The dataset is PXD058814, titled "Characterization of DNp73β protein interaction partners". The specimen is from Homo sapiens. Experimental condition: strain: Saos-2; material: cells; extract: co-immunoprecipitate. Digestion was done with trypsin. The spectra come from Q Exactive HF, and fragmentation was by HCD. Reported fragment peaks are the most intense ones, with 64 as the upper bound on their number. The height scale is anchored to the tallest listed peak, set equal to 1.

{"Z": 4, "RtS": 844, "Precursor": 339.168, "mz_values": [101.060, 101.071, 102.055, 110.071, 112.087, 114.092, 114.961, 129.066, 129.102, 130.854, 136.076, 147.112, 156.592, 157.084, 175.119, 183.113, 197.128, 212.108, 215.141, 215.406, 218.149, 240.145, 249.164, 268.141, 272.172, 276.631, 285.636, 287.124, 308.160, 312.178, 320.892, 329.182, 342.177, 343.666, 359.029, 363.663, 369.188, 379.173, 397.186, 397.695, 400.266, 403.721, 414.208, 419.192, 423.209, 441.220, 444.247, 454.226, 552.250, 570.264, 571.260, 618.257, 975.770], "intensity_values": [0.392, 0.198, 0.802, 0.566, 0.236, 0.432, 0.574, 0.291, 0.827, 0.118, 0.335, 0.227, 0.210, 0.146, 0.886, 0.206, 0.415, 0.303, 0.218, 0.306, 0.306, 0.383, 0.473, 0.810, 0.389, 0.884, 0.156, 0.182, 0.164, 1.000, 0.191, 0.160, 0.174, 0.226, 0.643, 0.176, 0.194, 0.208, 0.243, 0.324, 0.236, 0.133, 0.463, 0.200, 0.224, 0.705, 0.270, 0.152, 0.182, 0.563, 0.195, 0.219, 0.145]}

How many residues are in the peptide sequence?
Residue count: 10.

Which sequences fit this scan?
EREQQIEEHR
Posterior probability: 99%

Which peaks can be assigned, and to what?
- 101.071: Imm-Q
- 102.055: a1
- 110.071: Imm-H
- 112.087: Imm-R-17
- 156.592: y2^2+
- 175.119: y1
- 212.108: y3-18^2+
- 268.141: b2-18
- 276.631: y4-18^2+
- 285.636: y4^2+
- 312.178: y2
- 342.177: y5^2+
- 397.186: b3-18
- 397.695: y6-17^2+
- 414.208: internal REQ
- 423.209: y3-18
- 441.220: y3
- 552.250: y4-18
- 570.264: y4

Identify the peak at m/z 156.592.
You are looking at y2^2+ at m/z 156.592, which corresponds to the last 2 residues (HR), charge 2+.

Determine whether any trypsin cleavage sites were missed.
Uncut after R2; total 1.